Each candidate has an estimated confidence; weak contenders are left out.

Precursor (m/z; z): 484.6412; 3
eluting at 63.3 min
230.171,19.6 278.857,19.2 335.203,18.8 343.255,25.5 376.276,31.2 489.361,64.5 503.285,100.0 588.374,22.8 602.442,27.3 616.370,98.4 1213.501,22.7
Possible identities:
#1 (tmt)-LC(cam)IPHLLK(tmt) | 99%
Molecular formula: C62[13C]8H120N14[15N]2O14S | Theoretical neutral mass: 1450.9100 Da | Matched intensity: 87% | Bonds covered: 6 of 7 | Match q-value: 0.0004 | Source protein: Hydroxysteroid dehydrogenase-like protein 2 (hsdl2, Q6P5L8) | Species: Danio rerio | Measured neutral mass: 1450.902 Da | Order not fixed by the main ion series: P4-H5
Fragment ions: {"y1": 376.28, "y2": 489.36, "y3": 602.44, "b1": 343.26, "b2": 503.29, "b3": 616.37, "a3": 588.37, "cleaved tag": 230.17}

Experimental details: Source organism: Danio rerio. Peptides were generated by digestion with trypsin. Instrument = Q Exactive.